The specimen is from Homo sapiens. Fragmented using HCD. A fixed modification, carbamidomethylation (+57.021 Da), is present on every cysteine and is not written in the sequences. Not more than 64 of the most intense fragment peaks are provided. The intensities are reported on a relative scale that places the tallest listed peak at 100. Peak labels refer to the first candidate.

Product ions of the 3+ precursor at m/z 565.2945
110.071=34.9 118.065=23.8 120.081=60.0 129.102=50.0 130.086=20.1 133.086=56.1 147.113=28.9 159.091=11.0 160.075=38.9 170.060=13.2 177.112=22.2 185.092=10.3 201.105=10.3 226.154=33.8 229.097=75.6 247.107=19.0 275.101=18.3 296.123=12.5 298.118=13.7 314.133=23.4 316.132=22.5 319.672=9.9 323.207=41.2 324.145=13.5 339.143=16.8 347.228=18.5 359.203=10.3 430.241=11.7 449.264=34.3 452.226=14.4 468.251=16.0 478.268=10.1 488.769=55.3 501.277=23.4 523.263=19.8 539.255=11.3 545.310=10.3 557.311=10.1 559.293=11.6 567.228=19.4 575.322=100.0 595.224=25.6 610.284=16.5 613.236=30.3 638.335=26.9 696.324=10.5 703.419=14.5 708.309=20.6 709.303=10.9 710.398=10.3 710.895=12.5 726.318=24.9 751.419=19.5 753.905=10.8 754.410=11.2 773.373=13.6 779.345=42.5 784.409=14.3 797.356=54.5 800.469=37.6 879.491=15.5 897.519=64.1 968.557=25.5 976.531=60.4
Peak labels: 147.113 = y1, 347.228 = y3, 478.268 = y4, 575.322 = y5, 703.419 = y6, 800.469 = y7, 897.519 = y8, 449.264 = y8++, 968.557 = y9, 613.236 = b5, 726.318 = b6, 797.356 = b7, 129.102 = y1-H2O, 130.086 = y1-NH3, 557.311 = y5-H2O, 595.224 = b5-H2O, 298.118 = b5-H2O++, 708.309 = b6-H2O, 779.345 = b7-H2O, 559.293 = p-H2O+++, 226.154 = internal PK, 316.132 = internal PMS, 323.207 = internal PPK, 638.335 = internal PPKPMS, 110.071 = Imm-H, 159.091 = Imm-W
Peptide call: WSSN[+0.9840]HLAPPKPMSLK [very strong, 99%]
Calculated monoisotopic mass: 1692.8658 Da
Precursor error: -2.4 ppm
Explained intensity: 50%